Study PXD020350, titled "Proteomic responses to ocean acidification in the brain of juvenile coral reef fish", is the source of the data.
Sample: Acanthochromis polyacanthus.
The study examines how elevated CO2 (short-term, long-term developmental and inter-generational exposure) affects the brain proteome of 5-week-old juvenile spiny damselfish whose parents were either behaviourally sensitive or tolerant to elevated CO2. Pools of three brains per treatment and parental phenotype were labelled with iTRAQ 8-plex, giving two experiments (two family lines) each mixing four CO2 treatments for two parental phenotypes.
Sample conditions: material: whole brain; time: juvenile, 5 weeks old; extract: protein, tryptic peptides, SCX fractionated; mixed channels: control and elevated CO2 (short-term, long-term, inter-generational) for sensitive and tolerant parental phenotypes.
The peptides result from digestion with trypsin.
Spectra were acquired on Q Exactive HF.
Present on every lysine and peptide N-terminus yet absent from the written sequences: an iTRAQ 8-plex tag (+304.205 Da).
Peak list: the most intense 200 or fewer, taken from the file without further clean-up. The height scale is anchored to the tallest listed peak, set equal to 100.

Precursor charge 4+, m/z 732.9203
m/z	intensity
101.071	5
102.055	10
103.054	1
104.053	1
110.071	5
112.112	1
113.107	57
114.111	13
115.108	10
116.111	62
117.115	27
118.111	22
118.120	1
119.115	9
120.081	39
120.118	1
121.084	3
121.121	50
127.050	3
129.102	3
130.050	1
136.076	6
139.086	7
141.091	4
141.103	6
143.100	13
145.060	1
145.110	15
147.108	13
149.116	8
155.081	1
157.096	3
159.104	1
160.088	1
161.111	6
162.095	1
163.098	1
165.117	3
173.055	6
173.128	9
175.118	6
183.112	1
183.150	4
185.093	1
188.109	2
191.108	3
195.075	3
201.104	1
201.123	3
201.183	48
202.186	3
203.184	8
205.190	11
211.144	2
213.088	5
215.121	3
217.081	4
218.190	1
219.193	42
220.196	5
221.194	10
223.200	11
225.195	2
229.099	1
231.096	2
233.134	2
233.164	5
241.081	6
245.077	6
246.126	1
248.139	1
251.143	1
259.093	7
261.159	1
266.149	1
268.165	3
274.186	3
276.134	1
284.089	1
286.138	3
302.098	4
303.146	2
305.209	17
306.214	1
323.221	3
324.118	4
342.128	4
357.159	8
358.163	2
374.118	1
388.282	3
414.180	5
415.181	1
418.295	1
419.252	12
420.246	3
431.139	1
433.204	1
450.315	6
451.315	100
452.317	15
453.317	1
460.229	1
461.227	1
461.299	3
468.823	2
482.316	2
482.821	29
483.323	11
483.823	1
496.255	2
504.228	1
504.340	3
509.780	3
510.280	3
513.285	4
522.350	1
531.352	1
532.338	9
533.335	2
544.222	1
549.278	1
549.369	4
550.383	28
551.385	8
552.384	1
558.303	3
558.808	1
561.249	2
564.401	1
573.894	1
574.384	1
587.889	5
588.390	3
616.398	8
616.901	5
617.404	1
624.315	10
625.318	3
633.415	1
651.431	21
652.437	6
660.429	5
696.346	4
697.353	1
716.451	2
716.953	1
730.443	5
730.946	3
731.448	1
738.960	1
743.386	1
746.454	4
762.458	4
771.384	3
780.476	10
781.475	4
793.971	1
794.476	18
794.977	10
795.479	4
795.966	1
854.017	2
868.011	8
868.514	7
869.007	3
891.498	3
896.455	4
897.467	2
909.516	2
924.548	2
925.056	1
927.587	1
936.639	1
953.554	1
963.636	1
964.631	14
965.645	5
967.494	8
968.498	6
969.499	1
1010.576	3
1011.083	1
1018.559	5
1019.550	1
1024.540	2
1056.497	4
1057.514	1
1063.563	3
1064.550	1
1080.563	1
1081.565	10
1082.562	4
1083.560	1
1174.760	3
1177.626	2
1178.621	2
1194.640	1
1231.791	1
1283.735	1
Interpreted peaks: imm(Q) at 101.071 | imm(E) at 102.055 | imm(M) at 104.053 | reporter at 113.107 | reporter at 114.111 | reporter at 115.108 | reporter at 116.111 | reporter at 117.115 | reporter at 118.111 | reporter at 118.120 | reporter at 119.115 | reporter at 120.118 | reporter at 121.121 | internal PLG at 268.165 | internal GDE-18 at 284.089 | internal LGD at 286.138 | internal GDE at 302.098 | cleaved tag at 305.209 | cleaved tag+i at 306.214 | internal PMQ at 357.159 | internal PMQ+i at 358.163 | internal DEE at 374.118 | internal GPMQ at 414.180 | internal LGDE at 415.181 | b1 at 419.252 | internal GDEE at 431.139 | internal FLGD at 433.204 | y1 at 451.315 | y1+i at 452.317 | y1+2i at 453.317 | b3^2 at 482.821 | b3^2+i at 483.323 | b3^2+2i at 483.823 | internal PLGPM at 496.255 | internal PMQF at 504.228 | a2 at 504.340 | b4^2 at 531.352 | b2 at 532.338 | y2 at 550.383 | y2+i at 551.385 | y2+2i at 552.384 | b5^2 at 587.889 | b5^2+i at 588.390 | b6^2 at 616.398 | b6^2+i at 616.901 | b6^2+2i at 617.404 | internal PLGPMQ at 624.315 | internal PLGPMQ+i at 625.318 | y3-18 at 633.415 | y3 at 651.431 | y3+i at 652.437 | b8^2 at 730.443 | b8^2+i at 730.946 | b8^2+2i at 731.448 | y4-18 at 762.458 | y4 at 780.476 | y4+i at 781.475 | b9^2 at 794.476 | b9^2+i at 794.977 | b9^2+2i at 795.479 | b10^2 at 868.011 | b10^2+i at 868.514 | y5-18 at 891.498 | y5 at 909.516 | b11^2 at 924.548 | b11^2+i at 925.056 | a3 at 936.639 | b3 at 964.631 | b13^2 at 1010.576 | b13^2+i at 1011.083 | y6 at 1024.540 | y7-18 at 1063.563 | y7-17 at 1064.550 | y7 at 1081.565 | y7+i at 1082.562 | y7+2i at 1083.560 | b5 at 1174.760 | y8-17 at 1177.626 | y8-17+i at 1178.621 | y8 at 1194.640 | b6 at 1231.791
Assignment: NLKPLGPMQFLGDEETVK
Estimated confidence: 99%
PTMs: only the fixed ones | Chemical formula: C111[13C]21H218N31[15N]3O37S | Theoretical neutral mass: 2927.6558 Da | Intensity explained: 59% | Cleavages seen: 16 of 17 | Source protein: Phosphoglycerate mutase (A0A3Q1G514) | Residues: 223-240 | Protein's organism: Acanthochromis polyacanthus | Neutral mass: 2927.652 Da | Residues whose order the peaks leave open: P7-M8